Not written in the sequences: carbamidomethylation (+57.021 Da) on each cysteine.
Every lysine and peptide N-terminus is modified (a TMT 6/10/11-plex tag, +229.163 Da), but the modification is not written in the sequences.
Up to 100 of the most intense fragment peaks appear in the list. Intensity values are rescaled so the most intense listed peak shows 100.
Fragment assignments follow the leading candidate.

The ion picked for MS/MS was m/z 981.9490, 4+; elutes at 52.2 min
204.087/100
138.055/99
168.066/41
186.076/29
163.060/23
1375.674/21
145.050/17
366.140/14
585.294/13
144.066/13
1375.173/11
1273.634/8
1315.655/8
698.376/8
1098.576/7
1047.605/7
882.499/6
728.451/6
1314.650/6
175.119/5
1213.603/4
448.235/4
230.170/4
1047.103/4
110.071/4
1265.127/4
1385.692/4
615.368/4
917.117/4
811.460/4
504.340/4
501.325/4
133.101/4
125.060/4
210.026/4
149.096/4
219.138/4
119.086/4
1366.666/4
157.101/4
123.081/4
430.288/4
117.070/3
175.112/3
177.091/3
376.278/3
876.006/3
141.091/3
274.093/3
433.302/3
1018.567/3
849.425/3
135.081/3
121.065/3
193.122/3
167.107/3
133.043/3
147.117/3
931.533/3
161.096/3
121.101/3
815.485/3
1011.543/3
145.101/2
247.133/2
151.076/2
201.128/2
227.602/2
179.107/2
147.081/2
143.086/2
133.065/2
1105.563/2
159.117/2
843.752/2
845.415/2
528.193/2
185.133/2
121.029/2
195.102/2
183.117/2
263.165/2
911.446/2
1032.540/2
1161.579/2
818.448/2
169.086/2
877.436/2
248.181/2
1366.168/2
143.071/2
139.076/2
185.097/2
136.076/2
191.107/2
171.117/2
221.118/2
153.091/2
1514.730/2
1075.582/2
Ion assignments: 175.119: y1 | 448.235: y3 | 585.294: y4 | 698.376: y5 | 811.460: y6 | 882.499: y7 | 1011.543: y8 | 1098.576: y9 | 1213.603: y10 | 1314.650: y11 | 1385.692: y12 | 1514.730: y13 | 430.288: b2 | 501.325: b3 | 615.368: b4 | 728.451: b5 | 815.485: b6 | 1032.540: b8 | 1161.579: b9 | 1315.655: b11-H2O | 138.055: HexNAc fragment | 144.066: HexNAc fragment | 168.066: HexNAc-2H2O | 186.076: HexNAc-H2O | 204.087: HexNAc | 366.140: HexHexNAc | 528.193: Hex2HexNAc | 849.425: Y0+++ | 917.117: Y1+++ | 1273.634: Y0++ | 1375.173: Y1++ | 110.071: imm(H) | 133.043: imm(C(cam)) | 230.170: intact tag | 1375.674: Y1++ isotope
Sequence: TVANLSGCEATDSEALIHCLR carrying about 1379 Da of N-glycan of unsettled composition
Probability: 90%

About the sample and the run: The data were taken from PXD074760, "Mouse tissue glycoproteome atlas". Source species: Mus musculus. Sample conditions: strain: C57BL/6N; material: small intestine; extract: glycopeptide enriched (ZIC-HILIC); sex: 5 male and 5 female mice plus pooled reference in one TMT set. The protein sample was treated with trypsin for digestion. Instrument: Orbitrap Exploris 240; fragmentation: HCD.